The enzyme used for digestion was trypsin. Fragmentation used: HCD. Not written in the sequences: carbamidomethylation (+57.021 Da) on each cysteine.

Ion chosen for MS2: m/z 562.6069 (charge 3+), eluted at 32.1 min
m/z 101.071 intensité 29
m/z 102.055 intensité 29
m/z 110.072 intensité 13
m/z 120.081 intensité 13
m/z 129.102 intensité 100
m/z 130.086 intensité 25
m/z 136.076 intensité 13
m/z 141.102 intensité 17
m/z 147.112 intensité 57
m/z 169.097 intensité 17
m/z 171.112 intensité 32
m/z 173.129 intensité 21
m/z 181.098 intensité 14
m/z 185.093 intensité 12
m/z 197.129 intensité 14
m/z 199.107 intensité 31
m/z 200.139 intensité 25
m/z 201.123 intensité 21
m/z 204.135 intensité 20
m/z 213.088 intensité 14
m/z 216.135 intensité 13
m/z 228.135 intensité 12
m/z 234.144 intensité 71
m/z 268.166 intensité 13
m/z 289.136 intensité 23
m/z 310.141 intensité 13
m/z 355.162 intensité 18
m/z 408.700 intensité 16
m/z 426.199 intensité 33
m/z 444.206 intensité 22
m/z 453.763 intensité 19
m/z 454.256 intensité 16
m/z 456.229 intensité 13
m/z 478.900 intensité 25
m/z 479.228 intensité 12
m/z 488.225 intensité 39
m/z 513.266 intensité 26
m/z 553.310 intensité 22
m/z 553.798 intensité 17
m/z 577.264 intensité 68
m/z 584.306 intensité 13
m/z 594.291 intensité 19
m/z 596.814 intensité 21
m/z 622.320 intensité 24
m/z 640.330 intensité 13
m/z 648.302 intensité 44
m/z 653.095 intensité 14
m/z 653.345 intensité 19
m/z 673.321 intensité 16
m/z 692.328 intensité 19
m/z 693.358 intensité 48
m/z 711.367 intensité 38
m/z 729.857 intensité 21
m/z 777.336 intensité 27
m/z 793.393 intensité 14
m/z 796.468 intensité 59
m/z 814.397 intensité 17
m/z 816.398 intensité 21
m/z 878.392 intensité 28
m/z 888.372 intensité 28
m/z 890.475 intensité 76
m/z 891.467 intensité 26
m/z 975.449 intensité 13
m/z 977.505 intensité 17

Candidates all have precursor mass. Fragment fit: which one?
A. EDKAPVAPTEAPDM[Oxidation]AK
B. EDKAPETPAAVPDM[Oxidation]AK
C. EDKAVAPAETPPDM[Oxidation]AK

Candidate A.

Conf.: 0.99
Labelled peaks: 147.112 y1+; 577.264 y5+; 289.136 y5++; 648.302 y6+; 878.392 y8+; 975.449 y9+; 488.225 y9++; 444.206 b4+; 640.330 b6+; 711.367 b7+; 129.102 y1-H2O+; 130.086 y1-NH3+; 200.139 y2-H2O+; 201.123 y2-NH3+; 513.266 y5-CH4SO+; 584.306 y6-CH4SO+; 814.397 y8-CH4SO+; 456.229 y9-CH4SO++; 355.162 b3-H2O+; 426.199 b4-H2O+; 622.320 b6-H2O+; 693.358 b7-H2O+; 102.055 a1+; 268.166 internal-APV